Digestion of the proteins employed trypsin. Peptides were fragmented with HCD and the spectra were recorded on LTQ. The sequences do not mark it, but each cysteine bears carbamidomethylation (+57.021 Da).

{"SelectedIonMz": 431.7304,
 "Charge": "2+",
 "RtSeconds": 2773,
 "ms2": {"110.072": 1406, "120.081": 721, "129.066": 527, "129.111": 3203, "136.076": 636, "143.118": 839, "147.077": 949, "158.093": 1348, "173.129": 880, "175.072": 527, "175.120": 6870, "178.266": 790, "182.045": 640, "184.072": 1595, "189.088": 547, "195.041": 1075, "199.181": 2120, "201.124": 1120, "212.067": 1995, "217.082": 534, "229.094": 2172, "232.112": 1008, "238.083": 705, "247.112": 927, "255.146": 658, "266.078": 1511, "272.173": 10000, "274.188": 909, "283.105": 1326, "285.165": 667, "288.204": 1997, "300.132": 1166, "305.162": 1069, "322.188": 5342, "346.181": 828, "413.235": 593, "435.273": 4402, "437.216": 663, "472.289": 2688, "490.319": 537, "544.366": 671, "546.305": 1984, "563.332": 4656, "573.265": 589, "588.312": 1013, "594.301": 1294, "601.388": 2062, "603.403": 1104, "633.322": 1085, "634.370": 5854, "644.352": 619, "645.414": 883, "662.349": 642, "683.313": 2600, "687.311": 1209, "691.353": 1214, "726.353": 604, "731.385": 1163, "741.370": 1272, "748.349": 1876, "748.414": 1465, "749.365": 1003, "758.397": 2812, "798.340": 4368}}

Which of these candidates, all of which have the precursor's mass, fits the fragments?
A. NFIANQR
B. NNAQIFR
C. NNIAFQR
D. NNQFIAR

B fits best. Count of matched b and y ions: 2 for A, 8 for B, 4 for C and 4 for D.

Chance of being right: 99%
Fragment annotation: 175.120 y1 | 322.188 y2 | 435.273 y3 | 563.332 y4 | 634.370 y5 | 748.414 y6 | 229.094 b2 | 300.132 b3 | 158.093 y1-NH3 | 305.162 y2-NH3 | 546.305 y4-NH3 | 731.385 y6-NH3 | 212.067 b2-NH3 | 283.105 b3-NH3 | 120.081 Imm-F